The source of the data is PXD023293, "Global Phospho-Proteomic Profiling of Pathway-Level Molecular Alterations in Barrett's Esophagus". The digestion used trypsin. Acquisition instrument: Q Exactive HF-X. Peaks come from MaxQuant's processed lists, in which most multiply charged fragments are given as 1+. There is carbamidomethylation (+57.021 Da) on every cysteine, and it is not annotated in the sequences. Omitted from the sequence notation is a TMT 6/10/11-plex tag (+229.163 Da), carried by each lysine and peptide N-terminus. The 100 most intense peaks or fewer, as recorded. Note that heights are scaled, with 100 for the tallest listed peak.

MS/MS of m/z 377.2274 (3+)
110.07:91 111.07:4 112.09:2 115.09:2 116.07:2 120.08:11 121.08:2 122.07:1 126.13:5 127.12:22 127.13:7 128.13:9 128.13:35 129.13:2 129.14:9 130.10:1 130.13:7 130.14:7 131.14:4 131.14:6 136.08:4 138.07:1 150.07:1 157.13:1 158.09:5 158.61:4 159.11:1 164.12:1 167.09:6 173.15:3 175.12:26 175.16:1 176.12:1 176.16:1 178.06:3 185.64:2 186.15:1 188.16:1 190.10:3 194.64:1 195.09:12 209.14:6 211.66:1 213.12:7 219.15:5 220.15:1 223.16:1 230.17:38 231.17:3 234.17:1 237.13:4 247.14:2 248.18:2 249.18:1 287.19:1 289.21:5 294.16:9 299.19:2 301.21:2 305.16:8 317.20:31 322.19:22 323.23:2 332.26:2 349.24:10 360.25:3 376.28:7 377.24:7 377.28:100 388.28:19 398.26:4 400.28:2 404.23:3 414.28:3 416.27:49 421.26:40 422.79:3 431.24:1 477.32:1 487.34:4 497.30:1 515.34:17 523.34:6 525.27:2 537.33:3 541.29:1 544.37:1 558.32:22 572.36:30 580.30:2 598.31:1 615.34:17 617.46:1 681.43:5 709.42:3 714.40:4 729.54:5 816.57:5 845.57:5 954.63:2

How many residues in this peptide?
8 residues.

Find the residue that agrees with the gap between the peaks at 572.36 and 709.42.
The observed gap, 137.06, agrees with the residue mass of histidine (H), 137.06.

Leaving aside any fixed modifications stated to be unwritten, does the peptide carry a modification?
No, there is none to report.

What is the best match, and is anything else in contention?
{"SVVGHVFR": "99%"}

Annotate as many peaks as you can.
110.07 → Imm-H
111.07 → Imm-H isotope
112.09 → Imm-R-NH3
120.08 → Imm-F
121.08 → Imm-F isotope
126.13 → tag reporter
127.12 → tag reporter
127.13 → tag reporter
128.13 → tag reporter
128.13 → tag reporter
129.13 → tag reporter
129.14 → tag reporter
130.13 → tag reporter
130.14 → tag reporter
131.14 → tag reporter
131.14 → tag reporter
158.09 → y1-NH3
167.09 → int. GH-CO
175.12 → y1
176.12 → y1 isotope
195.09 → int. GH
209.14 → int. HV-CO
219.15 → int. VF-CO
220.15 → int. VF-CO isotope
230.17 → tag ion
231.17 → tag ion isotope
237.13 → int. HV
247.14 → int. VF
289.21 → a1
294.16 → int. VGH
305.16 → y2-NH3
317.20 → b1
322.19 → y2
388.28 → a2
398.26 → b2-H2O
404.23 → y3-NH3
416.27 → b2
421.26 → y3
487.34 → a3
515.34 → b3
541.29 → y4-NH3
544.37 → a4
558.32 → y4
572.36 → b4
598.31 → y5-NH3
615.34 → y5
681.43 → a5
709.42 → b5
714.40 → y6